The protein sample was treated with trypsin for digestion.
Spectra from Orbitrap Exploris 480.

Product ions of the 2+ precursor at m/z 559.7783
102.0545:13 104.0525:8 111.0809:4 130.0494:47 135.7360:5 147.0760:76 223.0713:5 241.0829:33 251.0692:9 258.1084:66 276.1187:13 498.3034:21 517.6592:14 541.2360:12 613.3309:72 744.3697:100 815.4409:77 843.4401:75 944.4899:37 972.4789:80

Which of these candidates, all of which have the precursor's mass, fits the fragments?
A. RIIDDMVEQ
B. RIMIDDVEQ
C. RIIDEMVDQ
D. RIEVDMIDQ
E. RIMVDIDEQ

Choose A, RIIDDMVEQ. Matching the b and y ions to the spectrum gives 7 for A, 5 for B, 3 for C, 5 for D and 4 for E.

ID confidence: 99%
Peak assignments: 147.0760 [y1]; 276.1187 [y2]; 498.3034 [b4]; 613.3309 [b5]; 744.3697 [b6]; 843.4401 [b7]; 972.4789 [b8]; 130.0494 [y1-NH3]; 258.1084 [y2-H2O]; 815.4409 [a7]; 944.4899 [a8]; 102.0545 [imm(E)]; 104.0525 [imm(M)]